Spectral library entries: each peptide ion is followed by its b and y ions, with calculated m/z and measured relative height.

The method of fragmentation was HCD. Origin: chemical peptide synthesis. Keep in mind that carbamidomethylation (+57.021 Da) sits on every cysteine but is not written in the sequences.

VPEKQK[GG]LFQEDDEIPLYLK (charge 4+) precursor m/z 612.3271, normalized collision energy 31
147.113	6	y1
197.128	4	b2
260.197	6	y2
317.202	40	y5^2
326.171	2	b3
373.744	2	y6^2
423.260	12	y3
454.266	1	b4
469.277	1	b7^2
524.595	2	b12^3
536.344	8	y4
542.811	2	b8^2
582.325	2	b5
606.840	5	b9^2
622.328	1	y14^3
633.397	100	y5
671.362	7	b10^2
728.875	6	b11^2
746.481	6	y6
786.389	19	b12^2
824.462	2	b6
850.910	42	b13^2
875.524	2	y7
907.452	4	b14^2
937.547	3	b7
990.551	1	y8
1084.615	3	b8
1212.674	1	b9

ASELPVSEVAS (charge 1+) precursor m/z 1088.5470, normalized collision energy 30
159.076	14	b2
276.155	3	y3
288.119	74	b3
401.203	59	b4
492.230	5	y5
498.256	37	b5
597.324	26	b6
684.356	16	b7
688.351	100	y7
801.435	11	y8
813.399	38	b8
912.467	27	b9
983.504	11	b10

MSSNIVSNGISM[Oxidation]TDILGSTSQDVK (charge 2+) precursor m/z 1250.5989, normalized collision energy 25
147.113	12	y1
246.181	27	y2
361.208	18	y3
420.155	20	b4
489.267	13	y4
533.239	48	b5
576.299	24	y5
632.307	42	b6
677.346	21	y6
719.339	9	b7
764.378	24	y7
821.400	100	y8
833.382	14	b8
890.404	8	b9
934.484	46	y9
1003.488	24	b10
1047.568	15	y10
1090.520	7	b11
1162.595	12	y11
1237.555	9	b12
1263.643	20	y12
1410.678	9	y13
1497.710	64	y14
1566.714	11	b15
1610.794	8	y15
1667.816	16	y16
1781.859	15	y17
1868.891	27	y18
1967.959	8	y19

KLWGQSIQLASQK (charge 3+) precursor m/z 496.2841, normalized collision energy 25
147.113	5	y1
242.186	6	b2
273.666	5	y5^2
275.171	4	y2
307.176	4	b5^2
337.695	8	y6^2
350.692	12	b6^2
362.203	20	y3
394.237	6	y7^2
407.235	4	b7^2
428.266	11	b3
433.241	47	y4
471.264	6	b8^2
485.287	6	b4
527.806	3	b9^2
546.325	74	y5
613.346	18	b5
623.333	3	y11^2
674.383	100	y6
679.875	7	y12^2
700.378	69	b6
787.467	5	y7
813.462	25	b7
874.499	7	y8
941.520	14	b8

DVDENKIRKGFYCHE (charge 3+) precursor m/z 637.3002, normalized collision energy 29
148.060	11	y1
215.103	28	b2
285.119	21	y2
330.130	11	b3
445.150	5	y3
459.172	2	b4
485.751	3	b8^2
548.753	5	y8^2
549.799	4	b9^2
578.309	2	b10^2
605.295	13	y9^2
608.213	4	y4
651.844	2	b11^2
669.343	7	y10^2
726.364	24	y11^2
733.375	3	b12^2
755.282	2	y5
790.886	23	y12^2
813.391	10	b13^2
814.394	4	b7
848.399	100	y13^2
881.920	6	b14^2
940.398	3	y7

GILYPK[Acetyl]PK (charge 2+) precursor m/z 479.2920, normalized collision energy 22
171.113	24	b2
244.166	4	y2
256.166	2	y4^2
284.197	46	b3
337.697	4	y5^2
394.239	11	y6^2
414.271	2	y3
447.260	9	b4
511.324	100	y4
674.387	49	y5
714.419	1	b6
787.471	46	y6

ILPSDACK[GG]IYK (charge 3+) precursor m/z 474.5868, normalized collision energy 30
147.113	17	y1
227.175	21	b2
310.176	21	y2
423.260	7	y3
448.737	1	y6^2
506.250	1	y7^2
549.766	4	y8^2
598.292	100	y9^2
654.834	4	y10^2
665.398	7	y4
825.429	11	y5
896.466	12	y6
1011.493	22	y7
1098.525	37	y8

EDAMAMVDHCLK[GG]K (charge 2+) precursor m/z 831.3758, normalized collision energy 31
147.113	19	y1
245.077	38	b2
316.114	100	b3
389.251	33	y2
447.154	24	b4
502.335	13	y3
507.263	9	y7^2
518.192	32	b5
572.784	17	y8^2
608.302	37	y9^2
649.232	13	b6
662.365	29	y4
673.823	27	y10^2
709.341	58	y11^2
758.323	7	b12^2
766.855	9	y12^2
799.424	53	y5
863.327	5	b8
914.451	70	y6
1000.386	6	b9
1013.520	55	y7
1144.560	68	y8
1160.417	8	b10
1215.597	65	y9
1273.501	11	b11
1346.638	13	y10
1515.639	5	b12